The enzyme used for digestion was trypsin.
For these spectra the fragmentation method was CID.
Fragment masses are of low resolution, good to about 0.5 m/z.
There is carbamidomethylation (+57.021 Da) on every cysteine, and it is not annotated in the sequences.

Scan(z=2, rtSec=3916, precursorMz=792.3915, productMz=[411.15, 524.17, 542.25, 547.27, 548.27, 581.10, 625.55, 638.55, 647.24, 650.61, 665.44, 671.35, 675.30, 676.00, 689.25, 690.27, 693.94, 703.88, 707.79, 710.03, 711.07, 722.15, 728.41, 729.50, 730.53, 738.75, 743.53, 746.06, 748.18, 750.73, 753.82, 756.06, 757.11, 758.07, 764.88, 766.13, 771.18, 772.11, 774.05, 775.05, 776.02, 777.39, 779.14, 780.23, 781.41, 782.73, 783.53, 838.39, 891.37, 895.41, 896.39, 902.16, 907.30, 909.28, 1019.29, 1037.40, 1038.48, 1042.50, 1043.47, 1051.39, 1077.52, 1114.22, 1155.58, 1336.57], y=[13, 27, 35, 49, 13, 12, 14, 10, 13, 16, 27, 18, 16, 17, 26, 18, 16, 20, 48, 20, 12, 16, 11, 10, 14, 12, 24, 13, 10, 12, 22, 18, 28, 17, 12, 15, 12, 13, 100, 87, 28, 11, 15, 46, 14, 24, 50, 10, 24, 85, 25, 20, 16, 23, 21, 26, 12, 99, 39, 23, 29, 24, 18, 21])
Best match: EGELLFGYQPMATK
Confidence: near certain
PTMs: none
Molecular formula: C72H110N16O22S
Error: -1.1 ppm
Matched intensity: 38%
Bonds covered: 7 of 13
Observed mass: 1582.768 Da
Peak labels: 547.27 y5; 675.30 y6; 838.39 y7; 895.41 y8; 1042.50 y9; 1155.58 y10; 542.25 b5; 689.25 b6; 1037.40 b9; 1336.57 b12; 411.15 b4-H2O; 524.17 b5-H2O; 671.35 b6-H2O; 891.37 b8-H2O; 783.53 precursor-H2O++; 548.27 y5 iso1; 896.39 y8 iso1; 1038.48 b9 iso1; 1043.47 y9 iso1